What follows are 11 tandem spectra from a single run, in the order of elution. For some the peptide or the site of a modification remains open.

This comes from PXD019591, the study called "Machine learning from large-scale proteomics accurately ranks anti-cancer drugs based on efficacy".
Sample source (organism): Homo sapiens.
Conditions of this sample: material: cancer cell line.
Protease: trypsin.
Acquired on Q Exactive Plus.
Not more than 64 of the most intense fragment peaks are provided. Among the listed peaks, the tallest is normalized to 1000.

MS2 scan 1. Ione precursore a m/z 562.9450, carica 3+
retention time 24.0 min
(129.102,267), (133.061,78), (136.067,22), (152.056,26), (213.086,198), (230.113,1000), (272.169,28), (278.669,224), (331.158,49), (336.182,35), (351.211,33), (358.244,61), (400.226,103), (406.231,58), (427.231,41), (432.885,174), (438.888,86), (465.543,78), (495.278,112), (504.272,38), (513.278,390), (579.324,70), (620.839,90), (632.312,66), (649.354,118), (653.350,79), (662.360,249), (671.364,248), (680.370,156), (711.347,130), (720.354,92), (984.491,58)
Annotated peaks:
m/z 133.061: y1 +N
m/z 230.113: y2 +P
m/z 331.158: y3 +T
m/z 358.244: b3 +KTK
m/z 213.086: y2-NH3
m/z 495.278: b9-H3PO4++
m/z 579.324: b11-H3PO4++
m/z 680.370: b13-H3PO4++
m/z 720.354: b13-H2O++
m/z 351.211: internal PPR
First choice: KTKPPRPDS[+79.9663]PATTPN
How sure: strong, 90%
Also possible: none found
Chemical formula: C69H116N21O26P; Theoretical neutral mass: 1685.8138 Da

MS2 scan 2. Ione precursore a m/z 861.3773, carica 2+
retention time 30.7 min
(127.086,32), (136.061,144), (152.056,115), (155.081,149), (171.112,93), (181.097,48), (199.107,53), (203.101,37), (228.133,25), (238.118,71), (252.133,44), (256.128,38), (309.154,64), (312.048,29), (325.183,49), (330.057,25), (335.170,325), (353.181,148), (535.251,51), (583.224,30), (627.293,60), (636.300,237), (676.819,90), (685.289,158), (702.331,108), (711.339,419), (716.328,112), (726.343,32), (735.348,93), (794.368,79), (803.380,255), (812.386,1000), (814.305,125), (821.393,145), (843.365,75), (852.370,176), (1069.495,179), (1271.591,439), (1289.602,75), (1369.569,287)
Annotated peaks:
m/z 203.101: y2 +PS
m/z 583.224: y5 +GRS[+79.9663]
m/z 814.305: y8 +GSS
m/z 1369.569: y14
m/z 685.289: y14++
m/z 155.081: b2 +PG
m/z 252.133: b3 +P
m/z 353.181: b4 +T
m/z 716.328: y8-H3PO4
m/z 1271.591: y14-H3PO4
m/z 636.300: y14-H3PO4++
m/z 735.348: y16-H3PO4++
m/z 335.170: b4-H2O
m/z 711.339: b16-H3PO4++
m/z 127.086: a2
m/z 812.386: prec-H3PO4++
m/z 852.370: prec-H2O++
m/z 171.112: internal PT-CO
m/z 181.097: internal PT-H2O
m/z 199.107: internal PT
m/z 238.118: internal GPT-H2O
m/z 256.128: internal GPT
First choice: PGPTPSGTNVGSSGRS[+79.9663]PS
How sure: moderate, 80%
Also possible: PGPTPSGTNVGSSGRSPS[+79.9663] - very weak, 5%
Too few site-determining ions to place the modification firmly.

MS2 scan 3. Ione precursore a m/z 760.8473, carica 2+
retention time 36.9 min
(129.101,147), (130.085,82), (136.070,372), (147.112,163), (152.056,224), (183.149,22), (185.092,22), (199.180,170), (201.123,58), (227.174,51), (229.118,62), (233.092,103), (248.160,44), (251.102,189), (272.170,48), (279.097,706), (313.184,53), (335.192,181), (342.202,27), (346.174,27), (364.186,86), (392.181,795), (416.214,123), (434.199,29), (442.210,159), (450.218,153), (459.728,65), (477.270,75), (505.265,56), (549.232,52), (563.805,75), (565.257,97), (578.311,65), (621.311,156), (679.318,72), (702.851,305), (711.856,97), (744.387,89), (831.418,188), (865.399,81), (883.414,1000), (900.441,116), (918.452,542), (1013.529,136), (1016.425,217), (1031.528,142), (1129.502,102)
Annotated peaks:
m/z 147.112: y1 +K
m/z 248.160: y2 +T
m/z 335.192: y3 +S
m/z 450.218: y4 +D
m/z 578.311: y5 +K
m/z 1016.425: y9
m/z 1129.502: y10 +I
m/z 565.257: y10++
m/z 679.318: y12++ +DI
m/z 279.097: b2 +YD
m/z 392.181: b3 +I
m/z 505.265: b4 +I
m/z 129.101: y1-H2O
m/z 130.085: y1-NH3
m/z 744.387: y7-H2O
m/z 831.418: y8-H3PO4
m/z 416.214: y8-H3PO4++
m/z 918.452: y9-H3PO4
m/z 459.728: y9-H3PO4++
m/z 1031.528: y10-H3PO4
m/z 251.102: a2
m/z 364.186: a3
m/z 477.270: a4
m/z 711.856: prec-H3PO4++
m/z 185.092: internal PS
m/z 199.180: internal II-CO
m/z 201.123: internal IS
m/z 227.174: internal II
m/z 229.118: internal DI
m/z 313.184: internal PSK
m/z 342.202: internal DII
First choice: YDIISS[+79.9663]PSKDSTK
How sure: strong, 90%
Also possible: YDIISSPS[+79.9663]KDSTK - very weak, 5%
Too few site-determining ions to place the modification firmly.
Chemical formula: C62H102N15O27P; Theoretical neutral mass: 1519.6807 Da

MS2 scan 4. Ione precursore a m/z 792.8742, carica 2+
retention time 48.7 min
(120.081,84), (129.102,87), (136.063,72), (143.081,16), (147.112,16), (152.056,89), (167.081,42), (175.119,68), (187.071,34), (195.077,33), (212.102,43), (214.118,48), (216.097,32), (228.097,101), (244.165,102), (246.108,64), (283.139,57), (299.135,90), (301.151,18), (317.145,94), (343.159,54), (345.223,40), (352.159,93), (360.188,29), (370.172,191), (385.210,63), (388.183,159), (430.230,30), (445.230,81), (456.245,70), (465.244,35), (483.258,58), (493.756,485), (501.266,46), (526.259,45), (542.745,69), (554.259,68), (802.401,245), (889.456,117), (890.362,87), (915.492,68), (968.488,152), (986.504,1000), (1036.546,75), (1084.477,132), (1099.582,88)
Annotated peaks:
m/z 175.119: y1 +R
m/z 345.223: y3 +LG
m/z 1084.477: y10
m/z 542.745: y10++
m/z 246.108: b3 +SSA
m/z 317.145: b4 +A
m/z 388.183: b5 +A
m/z 501.266: b6 +L
m/z 889.456: y9-H3PO4
m/z 445.230: y9-H3PO4++
m/z 986.504: y10-H3PO4
m/z 493.756: y10-H3PO4++
m/z 1099.582: y11-H3PO4
m/z 228.097: b3-H2O
m/z 299.135: b4-H2O
m/z 370.172: b5-H2O
m/z 483.258: b6-H2O
m/z 360.188: a5
m/z 143.081: internal AA
m/z 214.118: internal AAA
m/z 301.151: internal SAAA
First choice: SSAAALPPGSYAS[+79.9663]LGR
How sure: moderate, 65%
Also possible: SSAAALPPGS[+79.9663]YASLGR - very weak, 30%
Too few site-determining ions to place the modification firmly.

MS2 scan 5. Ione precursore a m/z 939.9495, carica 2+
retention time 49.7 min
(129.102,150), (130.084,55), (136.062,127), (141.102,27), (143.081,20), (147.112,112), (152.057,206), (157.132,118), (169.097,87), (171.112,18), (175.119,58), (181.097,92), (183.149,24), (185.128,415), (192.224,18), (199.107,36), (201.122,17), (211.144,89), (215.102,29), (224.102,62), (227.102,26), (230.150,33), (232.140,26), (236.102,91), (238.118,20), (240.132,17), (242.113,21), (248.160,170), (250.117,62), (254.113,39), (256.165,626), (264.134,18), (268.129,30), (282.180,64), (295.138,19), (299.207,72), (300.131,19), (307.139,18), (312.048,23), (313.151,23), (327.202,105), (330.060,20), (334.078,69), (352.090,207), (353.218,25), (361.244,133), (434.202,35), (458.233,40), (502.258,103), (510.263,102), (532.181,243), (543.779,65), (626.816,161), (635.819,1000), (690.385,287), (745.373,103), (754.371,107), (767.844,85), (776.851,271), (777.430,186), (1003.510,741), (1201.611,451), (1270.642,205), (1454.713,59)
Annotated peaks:
m/z 147.112: y1 +K
m/z 248.160: y2 +T
m/z 361.244: y3 +L
m/z 690.385: y6 +PTM
m/z 1003.510: y9 +PES
m/z 502.258: y9++
m/z 1201.611: y11 +PT
m/z 776.851: y14++ +PSS[+79.9663]
m/z 185.128: b2 +AL
m/z 256.165: b3 +A
m/z 327.202: b4 +A
m/z 129.102: y1-H2O
m/z 130.084: y1-NH3
m/z 230.150: y2-H2O
m/z 543.779: y10-H2O++
m/z 1270.642: y12-H3PO4
m/z 635.819: y12-H3PO4++
m/z 1454.713: y14-H3PO4
m/z 767.844: y14-H2O++
m/z 157.132: a2
m/z 299.207: a4
m/z 141.102: internal AP-CO
m/z 143.081: internal AA
m/z 169.097: internal AP
m/z 171.112: internal PT-CO
m/z 181.097: internal PT-H2O
m/z 199.107: internal PT
m/z 227.102: internal PE
m/z 240.132: internal AAP
m/z 334.078: internal PSS[+79.9663]-H2O
m/z 352.090: internal PSS[+79.9663]
m/z 353.218: internal LAAP
First choice: ALAAPSS[+79.9663]PTPESPTMLTK
How sure: strong, 95%
Also possible: none found
Chemical formula: C78H132N19O30PS; Theoretical neutral mass: 1877.8846 Da

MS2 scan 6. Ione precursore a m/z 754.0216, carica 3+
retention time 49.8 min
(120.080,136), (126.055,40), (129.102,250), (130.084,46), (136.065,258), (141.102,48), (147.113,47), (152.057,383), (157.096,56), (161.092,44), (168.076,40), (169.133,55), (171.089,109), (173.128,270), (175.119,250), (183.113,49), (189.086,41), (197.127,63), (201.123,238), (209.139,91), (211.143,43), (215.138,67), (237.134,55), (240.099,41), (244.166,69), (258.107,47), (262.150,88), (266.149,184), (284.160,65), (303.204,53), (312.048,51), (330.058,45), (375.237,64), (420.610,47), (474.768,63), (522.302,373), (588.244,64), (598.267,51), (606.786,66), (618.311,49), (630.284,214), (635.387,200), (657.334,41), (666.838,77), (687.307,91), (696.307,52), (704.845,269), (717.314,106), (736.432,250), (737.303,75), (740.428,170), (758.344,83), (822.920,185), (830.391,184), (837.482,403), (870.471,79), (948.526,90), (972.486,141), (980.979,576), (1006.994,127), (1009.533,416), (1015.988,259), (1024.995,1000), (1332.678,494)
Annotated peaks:
m/z 175.119: y1 +R
m/z 262.150: y2 +S
m/z 375.237: y3 +L
m/z 522.302: y4 +F
m/z 635.387: y5 +L
m/z 736.432: y6 +T
m/z 837.482: y7 +T
m/z 1009.533: y9 +GD
m/z 618.311: y11++ +PE
m/z 1332.678: y12 +P
m/z 666.838: y12++
m/z 201.123: b2 +IS
m/z 822.920: y15-H3PO4++
m/z 1024.995: y19-H3PO4++
m/z 183.113: b2-H2O
m/z 284.160: b3-H2O
m/z 830.391: b8-H3PO4
m/z 173.128: a2
m/z 161.092: internal ST-CO
m/z 189.086: internal ST
m/z 197.127: internal TL-H2O
m/z 215.138: internal TL
m/z 120.080: F immonium
First choice: ISTSESRS[+79.9663]PPEGDTTLFLSR
How sure: moderate, 70%
Also possible: ISTSES[+79.9663]RSPPEGDTTLFLSR - very weak, 25%
Too few site-determining ions to place the modification firmly.

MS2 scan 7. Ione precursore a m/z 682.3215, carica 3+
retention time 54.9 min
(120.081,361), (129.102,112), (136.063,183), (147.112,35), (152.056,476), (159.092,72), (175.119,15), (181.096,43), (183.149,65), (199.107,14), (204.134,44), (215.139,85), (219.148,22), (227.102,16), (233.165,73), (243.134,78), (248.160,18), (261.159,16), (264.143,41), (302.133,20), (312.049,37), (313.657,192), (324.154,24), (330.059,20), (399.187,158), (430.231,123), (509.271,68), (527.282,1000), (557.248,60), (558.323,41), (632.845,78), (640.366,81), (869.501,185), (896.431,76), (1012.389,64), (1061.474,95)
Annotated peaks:
m/z 147.112: y1 +K
m/z 204.134: y2 +G
m/z 430.231: y4 +PE
m/z 527.282: y5 +P
m/z 264.143: y5++
m/z 640.366: y6 +I
m/z 243.134: b2 +LE
m/z 1012.389: b8
m/z 129.102: y1-H2O
m/z 509.271: y5-H2O
m/z 1061.474: b9-H3PO4
m/z 215.139: a2
m/z 199.107: internal PE-CO
m/z 227.102: internal PE
m/z 233.165: internal FI-CO
m/z 261.159: internal FI
m/z 324.154: internal PPE
m/z 120.081: F immonium
First choice: LEEEKS[+79.9663]TDFVFIPPEGK
How sure: moderate, 75%
Also possible: LEEEKST[+79.9663]DFVFIPPEGK - very weak, 25%
Too few site-determining ions to place the modification firmly.

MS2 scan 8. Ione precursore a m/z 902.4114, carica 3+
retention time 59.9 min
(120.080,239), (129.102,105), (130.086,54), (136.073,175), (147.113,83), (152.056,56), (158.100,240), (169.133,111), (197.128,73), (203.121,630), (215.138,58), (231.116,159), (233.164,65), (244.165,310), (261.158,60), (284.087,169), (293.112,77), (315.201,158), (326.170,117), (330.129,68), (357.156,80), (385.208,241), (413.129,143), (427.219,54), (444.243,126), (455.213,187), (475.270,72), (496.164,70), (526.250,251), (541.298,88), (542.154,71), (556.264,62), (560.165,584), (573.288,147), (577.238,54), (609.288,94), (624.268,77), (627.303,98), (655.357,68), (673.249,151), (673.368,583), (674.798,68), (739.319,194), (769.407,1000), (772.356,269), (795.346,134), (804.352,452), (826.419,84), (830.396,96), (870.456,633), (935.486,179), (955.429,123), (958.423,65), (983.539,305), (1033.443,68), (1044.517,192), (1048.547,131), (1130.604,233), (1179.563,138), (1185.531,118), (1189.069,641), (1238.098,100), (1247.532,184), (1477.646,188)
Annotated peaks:
m/z 147.113: y1 +K
m/z 244.165: y2 +P
m/z 315.201: y3 +A
m/z 444.243: y4 +E
m/z 573.288: y5 +E
m/z 769.407: y7 +PV
m/z 385.208: y7++
m/z 870.456: y8 +T
m/z 983.539: y9 +L
m/z 1130.604: y10 +F
m/z 1044.517: y18++
m/z 231.116: b2 +MV
m/z 129.102: y1-H2O
m/z 130.086: y1-NH3
m/z 427.219: y4-NH3
m/z 556.264: y5-NH3
m/z 1189.069: y21-H3PO4++
m/z 357.156: b4-H3PO4
m/z 577.238: b6-H3PO4
m/z 830.396: b8-H3PO4
m/z 1185.531: b11-H3PO4
m/z 674.798: b12-H3PO4++
m/z 1477.646: b13-H3PO4
m/z 739.319: b13-H3PO4++
m/z 203.121: a2
m/z 169.133: internal PV-CO
m/z 197.128: internal PV
m/z 215.138: internal LT
m/z 233.164: internal FL-CO
m/z 261.158: internal FL
m/z 293.112: internal EY
m/z 326.170: internal PVE
m/z 330.129: internal EEA
m/z 455.213: internal PVEE
m/z 526.250: internal PVEEA
m/z 772.356: internal PRPEEY
m/z 120.080: F immonium
m/z 136.073: Y immonium
First choice: MVGS[+79.9663]YGPRPEEYEFLTPVEEAPK
How sure: very strong, 99%
Also possible: none found
Chemical formula: C119H178N27O41PS; Theoretical neutral mass: 2704.2132 Da

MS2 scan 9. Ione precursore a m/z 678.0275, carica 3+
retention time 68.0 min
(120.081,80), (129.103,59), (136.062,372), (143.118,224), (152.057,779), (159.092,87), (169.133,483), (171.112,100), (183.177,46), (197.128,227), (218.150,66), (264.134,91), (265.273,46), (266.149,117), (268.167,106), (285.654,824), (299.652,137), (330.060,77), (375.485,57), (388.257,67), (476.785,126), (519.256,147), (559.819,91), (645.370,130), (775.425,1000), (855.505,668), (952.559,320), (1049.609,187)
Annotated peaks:
m/z 218.150: y2 +AK
m/z 388.257: y4 +GL
m/z 645.370: y6 +WA
m/z 855.505: y8 +PL
m/z 952.559: y9 +P
m/z 476.785: y9++
m/z 1049.609: y10 +P
m/z 171.112: b2 +AV
m/z 268.167: b3 +P
m/z 129.103: y1-H2O
m/z 559.819: y11-H3PO4++
m/z 143.118: a2
m/z 266.149: internal PPA
m/z 159.092: W immonium
First choice: AVPVPPAPSS[+79.9663]PPPLWAGLAK
How sure: strong, 85%
Also possible: AVPVPPAPS[+79.9663]SPPPLWAGLAK - very weak, 5%
Too few site-determining ions to place the modification firmly.
Chemical formula: C94H147N22O26P; Theoretical neutral mass: 2031.0595 Da

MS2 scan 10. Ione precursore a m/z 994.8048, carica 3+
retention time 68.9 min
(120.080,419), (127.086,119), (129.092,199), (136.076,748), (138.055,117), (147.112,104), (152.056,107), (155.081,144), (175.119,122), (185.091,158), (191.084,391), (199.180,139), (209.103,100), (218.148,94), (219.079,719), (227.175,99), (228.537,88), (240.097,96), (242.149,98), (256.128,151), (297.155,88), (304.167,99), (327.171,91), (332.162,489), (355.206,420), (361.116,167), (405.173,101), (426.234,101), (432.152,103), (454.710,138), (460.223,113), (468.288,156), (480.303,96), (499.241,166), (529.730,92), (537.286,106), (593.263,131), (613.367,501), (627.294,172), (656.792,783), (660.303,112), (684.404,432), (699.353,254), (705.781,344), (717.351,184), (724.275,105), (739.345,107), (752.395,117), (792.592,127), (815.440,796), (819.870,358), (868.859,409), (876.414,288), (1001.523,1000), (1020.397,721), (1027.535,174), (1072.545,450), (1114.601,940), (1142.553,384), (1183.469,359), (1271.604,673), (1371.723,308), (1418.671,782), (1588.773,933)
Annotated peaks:
m/z 175.119: y1 +R
m/z 613.367: y5
m/z 684.404: y6 +A
m/z 815.440: y7 +M
m/z 1001.523: y8 +W
m/z 1114.601: y9 +L
m/z 705.781: b11++
m/z 499.241: b4-H3PO4
m/z 454.710: b8-H3PO4++
m/z 656.792: b11-H3PO4++
m/z 868.859: b15-H2O++
m/z 405.173: internal QFE
m/z 120.080: F immonium
First choice: S[+79.9663]RWSGSHQFEQLSGSILWMAPEVIR picked at isotope +1
How sure: weak, 60%
Also possible: SRWS[+79.9663]GSHQFEQLSGSILWMAPEVIR picked at isotope +1 - very weak, 15%; SRWSGS[+79.9663]HQFEQLSGSILWMAPEVIR picked at isotope +1 - very weak, 10%
Too few site-determining ions to place the modification firmly.

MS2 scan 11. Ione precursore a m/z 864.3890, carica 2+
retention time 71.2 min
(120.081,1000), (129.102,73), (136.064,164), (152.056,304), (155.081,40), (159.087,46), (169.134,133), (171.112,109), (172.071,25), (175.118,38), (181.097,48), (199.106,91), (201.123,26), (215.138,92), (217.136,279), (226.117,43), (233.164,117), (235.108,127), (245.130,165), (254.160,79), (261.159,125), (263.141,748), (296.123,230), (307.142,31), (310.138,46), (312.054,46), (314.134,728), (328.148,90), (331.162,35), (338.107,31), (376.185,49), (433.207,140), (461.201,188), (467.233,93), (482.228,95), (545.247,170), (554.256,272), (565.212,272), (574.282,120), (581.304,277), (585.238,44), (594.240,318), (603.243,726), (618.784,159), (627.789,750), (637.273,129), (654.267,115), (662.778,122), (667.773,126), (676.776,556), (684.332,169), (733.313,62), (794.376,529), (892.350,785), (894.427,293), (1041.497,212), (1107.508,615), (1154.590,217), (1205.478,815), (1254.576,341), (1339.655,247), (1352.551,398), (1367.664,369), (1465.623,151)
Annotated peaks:
m/z 263.141: y2 +ML
m/z 312.054: b3 +S[+79.9663]GS
m/z 565.212: b5 +PR
m/z 892.350: b8 +PTE
m/z 1205.478: b11 +PTD
m/z 603.243: b11++
m/z 1352.551: b12 +F
m/z 676.776: b12++
m/z 1465.623: b13 +L
m/z 733.313: b13++
m/z 245.130: y2-H2O
m/z 467.233: b5-H3PO4
m/z 794.376: b8-H3PO4
m/z 1107.508: b11-H3PO4
m/z 554.256: b11-H3PO4++
m/z 594.240: b11-H2O++
m/z 1254.576: b12-H3PO4
m/z 627.789: b12-H3PO4++
m/z 667.773: b12-H2O++
m/z 1367.664: b13-H3PO4
m/z 684.332: b13-H3PO4++
m/z 171.112: internal PT-CO
m/z 181.097: internal PT-H2O
m/z 199.106: internal PT
m/z 233.164: internal FL-CO
m/z 254.160: internal PR
m/z 261.159: internal FL
m/z 296.123: internal PTD-H2O
m/z 310.138: internal PTE-H2O
m/z 314.134: internal PTD
m/z 328.148: internal PTE
m/z 376.185: internal DFL
m/z 461.201: internal PTDF
m/z 574.282: internal PTDFL
m/z 581.304: internal PRPTE
m/z 120.081: F immonium
First choice: S[+79.9663]GSPRPTEPTDFLML
How sure: weak, 55%
Also possible: SGS[+79.9663]PRPTEPTDFLML - very weak, 35%
Too few site-determining ions to place the modification firmly.